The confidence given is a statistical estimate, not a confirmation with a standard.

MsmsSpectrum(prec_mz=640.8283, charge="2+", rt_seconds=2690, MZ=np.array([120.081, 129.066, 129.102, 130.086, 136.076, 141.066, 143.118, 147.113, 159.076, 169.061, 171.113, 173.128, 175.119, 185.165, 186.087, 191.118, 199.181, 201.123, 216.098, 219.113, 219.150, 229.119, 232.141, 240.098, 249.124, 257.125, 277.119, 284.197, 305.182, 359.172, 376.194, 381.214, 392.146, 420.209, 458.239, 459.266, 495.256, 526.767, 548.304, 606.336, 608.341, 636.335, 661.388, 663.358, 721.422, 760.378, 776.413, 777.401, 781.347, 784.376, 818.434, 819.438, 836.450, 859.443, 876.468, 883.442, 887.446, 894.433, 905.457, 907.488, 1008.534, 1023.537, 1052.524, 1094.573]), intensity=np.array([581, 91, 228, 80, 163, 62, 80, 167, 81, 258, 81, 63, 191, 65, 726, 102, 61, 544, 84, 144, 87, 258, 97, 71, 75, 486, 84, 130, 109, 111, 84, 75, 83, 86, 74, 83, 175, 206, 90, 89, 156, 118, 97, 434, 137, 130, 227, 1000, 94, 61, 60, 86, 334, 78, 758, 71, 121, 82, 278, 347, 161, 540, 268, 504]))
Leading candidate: ASNTADLLNSFK - almost certain, 99%
Calculated mass: 1279.6408 Da
Matched intensity: 21%
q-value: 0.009
Measured neutral mass: 1279.642 Da
Stretches of unproven order: A1-S2, S10-F11
Fragment assignments:
147.113  y1 +K
381.214  y3 +SF
495.256  y4 +N
608.341  y5 +L
721.422  y6 +L
836.450  y7 +D
907.488  y8 +A
1008.534  y9 +T
159.076  b2 +AS
129.102  y1-H2O
130.086  y1-NH3
818.434  y7-H2O
141.066  b2-H2O
120.081  imm(F)
Probable co-eluting peptide: GQAFVNGFNLGR/2 at m/z 640.33, with y1 175.119, b2 186.087, y2 232.141, b3 257.125, y4 459.266, y5 606.336, y6 663.358, y7 777.401, y8 876.468, y9 1023.537, y10 1094.573

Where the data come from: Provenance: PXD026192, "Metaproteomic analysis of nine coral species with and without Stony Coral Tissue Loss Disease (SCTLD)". Experimental condition: organism: Meandrina meandrites; material: coral nubbin (tissue with skeleton). Protease for the digest: trypsin. Analysis was carried out on Orbitrap Fusion Lumos.